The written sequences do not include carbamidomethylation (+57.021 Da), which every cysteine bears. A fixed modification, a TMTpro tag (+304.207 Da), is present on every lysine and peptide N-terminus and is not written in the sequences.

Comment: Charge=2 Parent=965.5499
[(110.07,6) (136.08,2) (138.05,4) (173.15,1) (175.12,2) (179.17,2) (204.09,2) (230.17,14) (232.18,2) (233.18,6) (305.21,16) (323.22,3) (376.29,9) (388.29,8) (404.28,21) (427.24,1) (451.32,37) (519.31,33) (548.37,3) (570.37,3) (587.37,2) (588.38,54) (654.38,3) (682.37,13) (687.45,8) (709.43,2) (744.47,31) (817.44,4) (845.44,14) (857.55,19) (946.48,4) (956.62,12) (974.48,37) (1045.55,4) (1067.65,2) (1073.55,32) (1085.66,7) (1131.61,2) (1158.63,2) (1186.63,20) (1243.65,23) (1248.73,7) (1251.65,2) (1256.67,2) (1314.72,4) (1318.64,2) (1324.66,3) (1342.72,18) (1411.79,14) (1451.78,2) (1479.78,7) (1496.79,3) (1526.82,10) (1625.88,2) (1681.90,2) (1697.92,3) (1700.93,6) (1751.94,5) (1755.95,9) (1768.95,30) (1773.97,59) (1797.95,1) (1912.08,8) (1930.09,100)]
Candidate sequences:
1. VDYYEVLGVHK [99%]
Mods: only the fixed ones; Mass error: -0.2 ppm; Explained intensity: 75%; Bond coverage: 10 of 10; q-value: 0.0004; From protein: DnaJ homolog subfamily B member 6 isoform X1 (DNAJB6, A0A9F2PLN2); Species: Python bivittatus; Precursor neutral mass: 1929.085 Da; Residues whose order the peaks leave open: none
Explained peaks: 110.07 = immonium H | 136.08 = immonium Y | 305.21 = whole tag | 376.29 = a1 | 404.28 = b1 | 451.32 = y1 | 519.31 = b2 | 570.37 = y2-H2O | 588.38 = y2 | 654.38 = a3 | 682.37 = b3 | 687.45 = y3 | 744.47 = y4 | 817.44 = a4 | 845.44 = b4 | 857.55 = y5 | 946.48 = a5 | 956.62 = y6 | 974.48 = b5 | 1045.55 = a6 | 1067.65 = y7-H2O | 1073.55 = b6 | 1085.66 = y7 | 1158.63 = a7 | 1186.63 = b7 | 1243.65 = b8 | 1248.73 = y8 | 1314.72 = a9 | 1342.72 = b9 | 1411.79 = y9 | 1451.78 = a10 | 1479.78 = b10 | 1526.82 = y10 | 1930.09 = precursor

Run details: The sample was prepared from Python bivittatus. Conditions of this sample: material: heart ventricle tissue; mixed: pooled feeding timepoints (TMT multiplex). The digestion used trypsin. Measured on Q Exactive HF-X. The peak lists were processed by MaxQuant, which moves fragments of known charge to their 1+ m/z.